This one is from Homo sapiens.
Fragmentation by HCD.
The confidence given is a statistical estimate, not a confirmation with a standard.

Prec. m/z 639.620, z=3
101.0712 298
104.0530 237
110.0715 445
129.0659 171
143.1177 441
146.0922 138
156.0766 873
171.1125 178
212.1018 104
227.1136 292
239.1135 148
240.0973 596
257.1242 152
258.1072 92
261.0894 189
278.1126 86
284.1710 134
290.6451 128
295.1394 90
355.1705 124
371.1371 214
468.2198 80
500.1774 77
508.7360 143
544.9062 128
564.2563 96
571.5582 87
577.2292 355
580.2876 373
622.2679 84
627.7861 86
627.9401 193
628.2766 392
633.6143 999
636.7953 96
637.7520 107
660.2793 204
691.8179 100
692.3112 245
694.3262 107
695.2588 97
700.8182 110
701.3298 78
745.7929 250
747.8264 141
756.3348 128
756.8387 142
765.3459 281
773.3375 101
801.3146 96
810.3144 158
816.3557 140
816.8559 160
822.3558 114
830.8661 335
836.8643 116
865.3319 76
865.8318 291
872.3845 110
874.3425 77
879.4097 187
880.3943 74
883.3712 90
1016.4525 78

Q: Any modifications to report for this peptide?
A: No, there is none to report.

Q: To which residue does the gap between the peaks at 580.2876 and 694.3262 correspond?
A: Peak-to-peak difference 114.0386; matches asparagine (N), residue mass 114.0429.

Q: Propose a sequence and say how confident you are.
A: {"QQMEQQQHGQNPQQAH": "almost certain, 99%"}

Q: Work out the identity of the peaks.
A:
101.0712: a1
104.0530: Imm-M
110.0715: Imm-H
156.0766: y1
212.1018: internal NP
227.1136: y2
239.1135: b2-H2O
240.0973: b2-NH3
257.1242: b2
258.1072: internal EQ
261.0894: internal ME
290.6451: y5++
355.1705: y3
371.1371: b3-NH3
468.2198: internal QNPQ
500.1774: b4-NH3
508.7360: y9++
564.2563: y10-NH3++
580.2876: y5
628.2766: y11-NH3++
633.6143: parent-H2O+++
636.7953: y11++
660.2793: b11-H2O++
692.3112: y12-NH3++
694.3262: y6
700.8182: y12++
756.3348: y13-H2O++
756.8387: y13-NH3++
765.3459: y13++
822.3558: y14-NH3++
830.8661: y14++
836.8643: b14-H2O++
872.3845: b15-H2O++
879.4097: y8
883.3712: b7-H2O

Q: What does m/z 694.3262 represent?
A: That peak, m/z 694.3262, is y6: the last 6 residues (NPQQAH), charge 1+.

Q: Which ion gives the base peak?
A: mz=633.6143; ion=parent-H2O+++; description=the whole peptide after loss of water

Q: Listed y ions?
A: y1, y2, y3, y5, y6, y8, y9, y11, y12, y13 and y14.